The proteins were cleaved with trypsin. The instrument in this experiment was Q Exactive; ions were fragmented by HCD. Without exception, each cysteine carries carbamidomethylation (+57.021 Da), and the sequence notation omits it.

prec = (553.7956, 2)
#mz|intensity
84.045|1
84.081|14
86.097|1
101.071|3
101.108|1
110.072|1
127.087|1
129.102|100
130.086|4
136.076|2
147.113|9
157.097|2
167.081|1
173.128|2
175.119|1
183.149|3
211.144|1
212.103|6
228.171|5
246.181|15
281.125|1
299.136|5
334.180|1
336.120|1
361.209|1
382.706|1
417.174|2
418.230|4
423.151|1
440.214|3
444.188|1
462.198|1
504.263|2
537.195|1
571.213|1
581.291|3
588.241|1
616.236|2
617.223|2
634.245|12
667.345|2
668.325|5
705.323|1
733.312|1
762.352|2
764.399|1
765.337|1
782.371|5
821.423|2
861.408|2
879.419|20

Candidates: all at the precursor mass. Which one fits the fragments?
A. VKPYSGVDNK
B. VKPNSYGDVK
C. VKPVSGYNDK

Option B: VKPNSYGDVK. Matching b and y ions: 6 for A, 12 for B and 6 for C.

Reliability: firm
Fragment assignments: 84.08 = imm. K-NH3 | 101.11 = imm. K | 129.10 = y1-H2O | 130.09 = y1-NH3 | 136.08 = imm. Y | 147.11 = y1 | 211.14 = b2-NH3 | 228.17 = b2 | 246.18 = y2 | 281.13 = internal-PNS-H2O | 299.14 = internal-PNS | 336.12 = internal-YGD | 361.21 = y3 | 418.23 = y4 | 423.15 = internal-SYGD | 440.21 = y8(2+) | 462.20 = internal-PNSY | 504.26 = y9(2+) | 581.29 = y5 | 634.25 = internal-PNSYGD | 668.33 = y6 | 765.34 = y7-NH3 | 782.37 = y7 | 861.41 = b8 | 879.42 = y8